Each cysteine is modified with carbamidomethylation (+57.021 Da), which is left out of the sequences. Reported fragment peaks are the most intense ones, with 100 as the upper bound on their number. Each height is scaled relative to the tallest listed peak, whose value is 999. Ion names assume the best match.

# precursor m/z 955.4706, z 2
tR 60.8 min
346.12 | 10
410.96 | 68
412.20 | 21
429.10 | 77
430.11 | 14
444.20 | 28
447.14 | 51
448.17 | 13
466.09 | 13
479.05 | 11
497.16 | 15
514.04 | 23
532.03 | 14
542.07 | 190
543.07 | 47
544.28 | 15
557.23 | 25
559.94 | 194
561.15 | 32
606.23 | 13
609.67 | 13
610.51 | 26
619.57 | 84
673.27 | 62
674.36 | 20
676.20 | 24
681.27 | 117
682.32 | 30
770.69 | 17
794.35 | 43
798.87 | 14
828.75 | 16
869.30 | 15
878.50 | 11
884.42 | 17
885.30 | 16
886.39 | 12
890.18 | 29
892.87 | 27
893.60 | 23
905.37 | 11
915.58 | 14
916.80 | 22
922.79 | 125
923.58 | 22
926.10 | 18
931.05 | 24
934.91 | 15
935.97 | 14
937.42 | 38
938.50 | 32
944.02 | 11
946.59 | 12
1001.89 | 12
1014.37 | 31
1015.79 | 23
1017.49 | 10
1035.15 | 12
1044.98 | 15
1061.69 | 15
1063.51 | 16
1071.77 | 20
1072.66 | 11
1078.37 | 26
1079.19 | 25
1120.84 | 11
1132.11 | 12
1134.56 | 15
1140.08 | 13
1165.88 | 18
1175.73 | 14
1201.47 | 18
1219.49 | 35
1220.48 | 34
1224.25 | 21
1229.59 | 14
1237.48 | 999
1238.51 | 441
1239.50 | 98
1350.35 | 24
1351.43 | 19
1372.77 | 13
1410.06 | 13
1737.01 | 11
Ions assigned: 681.27 -> y(6), 794.35 -> y(7) +L, 1237.48 -> y(10) +PWC, 619.57 -> y(10)++, 673.27 -> b(6), 937.42 -> y(8)-NH3, 1219.49 -> y(10)-H2O, 542.07 -> b(5)-H2O, 674.36 -> b(6) 13C, 682.32 -> y(6) 13C, 1238.51 -> y(10) 13C
Putative IDs:
* [Gln->pyro-Glu]-QFSTLIPWCLPHTGNR (highly likely, 90%)
Mods: cyclisation to pyroglutamate on the N-terminus | Bonds covered: 3 of 15 | Organism: Mus musculus | Measured neutral mass: 1908.927 Da | Residues the ladder does not order: Q1-I6, P7-C9, P11-R16

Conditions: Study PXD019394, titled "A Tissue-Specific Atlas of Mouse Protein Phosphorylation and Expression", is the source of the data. This sample is of Mus musculus origin. Conditions of this sample: run type: fraction series; material: testis; extract: phosphopeptides, SCX-IMAC enrichment; fraction: 11. Peptides were produced with trypsin as the protease. The instrument in this experiment was LTQ Orbitrap; ions were fragmented by CID. Fragment tolerance: 0.5 m/z.